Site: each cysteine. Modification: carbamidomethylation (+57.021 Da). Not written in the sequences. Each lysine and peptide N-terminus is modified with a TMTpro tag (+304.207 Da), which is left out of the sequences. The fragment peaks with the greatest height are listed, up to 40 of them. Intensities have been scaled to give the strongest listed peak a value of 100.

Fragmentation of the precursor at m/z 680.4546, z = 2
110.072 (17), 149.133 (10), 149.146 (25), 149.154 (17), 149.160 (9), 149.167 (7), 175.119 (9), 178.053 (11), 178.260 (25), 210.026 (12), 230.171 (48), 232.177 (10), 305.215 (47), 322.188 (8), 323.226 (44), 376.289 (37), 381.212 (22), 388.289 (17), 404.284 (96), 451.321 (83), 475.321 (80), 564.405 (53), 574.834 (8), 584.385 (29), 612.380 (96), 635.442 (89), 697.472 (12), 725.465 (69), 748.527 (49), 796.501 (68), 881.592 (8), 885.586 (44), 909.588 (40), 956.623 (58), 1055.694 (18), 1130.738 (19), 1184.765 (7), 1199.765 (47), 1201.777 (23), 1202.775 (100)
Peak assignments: 451.321: y1 | 564.405: y2 | 635.442: y3 | 748.527: y4 | 885.586: y5 | 956.623: y6 | 404.284: b1 | 475.321: b2 | 612.380: b3 | 725.465: b4 | 796.501: b5 | 909.588: b6 | 376.289: a1 | 584.385: a3 | 697.472: a4 | 881.592: a6 | 322.188: internal AHL | 110.072: imm. H | 305.215: tag ion
Peptide call: VAHLALK
Estimated probability: 99%
Mods: only the fixed ones
Theoretical neutral mass: 1358.8895 Da
Error: +3.8 ppm
Backbone bonds with an ion: 6 of 6
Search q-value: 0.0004
Protein match: 26S proteasome non-ATPase regulatory subunit 4 (Psmd4, O35226)
Position in protein: 92-98
Observed mass: 1358.895 Da

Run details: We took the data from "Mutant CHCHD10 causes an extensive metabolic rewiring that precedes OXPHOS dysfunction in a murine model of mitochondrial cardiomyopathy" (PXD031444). organism=Mus musculus. Recorded for this sample: material: heart. Proteins were proteolysed with trypsin. Instrument and fragmentation method: Orbitrap Fusion Lumos, HCD.